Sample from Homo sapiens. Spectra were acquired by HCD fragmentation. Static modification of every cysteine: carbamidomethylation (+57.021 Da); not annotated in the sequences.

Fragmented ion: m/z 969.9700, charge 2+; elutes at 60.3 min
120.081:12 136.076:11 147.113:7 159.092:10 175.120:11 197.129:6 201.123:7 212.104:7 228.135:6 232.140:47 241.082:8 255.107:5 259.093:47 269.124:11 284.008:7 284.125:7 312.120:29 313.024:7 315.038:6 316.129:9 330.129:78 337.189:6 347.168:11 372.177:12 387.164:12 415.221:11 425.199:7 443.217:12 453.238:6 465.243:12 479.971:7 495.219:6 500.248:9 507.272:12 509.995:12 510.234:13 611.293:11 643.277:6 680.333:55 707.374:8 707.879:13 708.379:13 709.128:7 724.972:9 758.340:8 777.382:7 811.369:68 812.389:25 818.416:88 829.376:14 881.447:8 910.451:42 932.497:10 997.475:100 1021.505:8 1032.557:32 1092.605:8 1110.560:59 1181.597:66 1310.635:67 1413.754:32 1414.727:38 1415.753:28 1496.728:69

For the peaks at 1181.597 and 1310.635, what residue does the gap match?
Observed difference: 129.038. Matching residue: glutamate (E). Residue mass: 129.043.

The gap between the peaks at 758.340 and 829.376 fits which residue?
The residue mass of alanine (A) is 71.037, which matches the gap of 71.036.

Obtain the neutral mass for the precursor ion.
1937.925 Da, where the mass equals 2 times (m/z − 1.00728).

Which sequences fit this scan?
EEAIWEALSVMGLYDGR (very strong)

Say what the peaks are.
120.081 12 unknown
136.076 11 Imm-Y
147.113 7 unknown
159.092 10 Imm-W
175.120 11 y1
197.129 6 unknown
201.123 7 int LS
212.104 7 unknown
228.135 6 unknown
232.140 47 y2
241.082 8 b2-H2O
255.107 5 unknown
259.093 47 b2
269.124 11 unknown
284.008 7 unknown
284.125 7 unknown
312.120 29 b3-H2O
313.024 7 unknown
315.038 6 unknown
316.129 9 int WE
330.129 78 b3
337.189 6 unknown
347.168 11 y3
372.177 12 unknown
387.164 12 int WEA
415.221 11 a4
425.199 7 b4-H2O
443.217 12 b4
453.238 6 unknown
465.243 12 unknown
479.971 7 unknown
495.219 6 unknown
500.248 9 int EAIW
507.272 12 unknown
509.995 12 unknown
510.234 13 y4
611.293 11 b5-H2O
643.277 6 unknown
680.333 55 y6
707.374 8 unknown
707.879 13 unknown
708.379 13 unknown
709.128 7 unknown
724.972 9 unknown
758.340 8 b6
777.382 7 unknown
811.369 68 y7
812.389 25 unknown
818.416 88 unknown
829.376 14 b7
881.447 8 unknown
910.451 42 y8
932.497 10 unknown
997.475 100 y9
1021.505 8 unknown
1032.557 32 unknown
1092.605 8 unknown
1110.560 59 y10
1181.597 66 y11
1310.635 67 y12
1413.754 32 unknown
1414.727 38 unknown
1415.753 28 unknown
1496.728 69 y13

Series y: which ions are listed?
y1, y2, y3, y4, y6, y7, y8, y9, y10, y11, y12 and y13.

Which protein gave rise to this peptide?
Melanoma-associated antigen 8 (MAGEA8, P43361), residues 221 to 237.

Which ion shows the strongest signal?
At m/z 997.475 the ion is y9, which denotes the last 9 residues (SVMGLYDGR), charge 1+.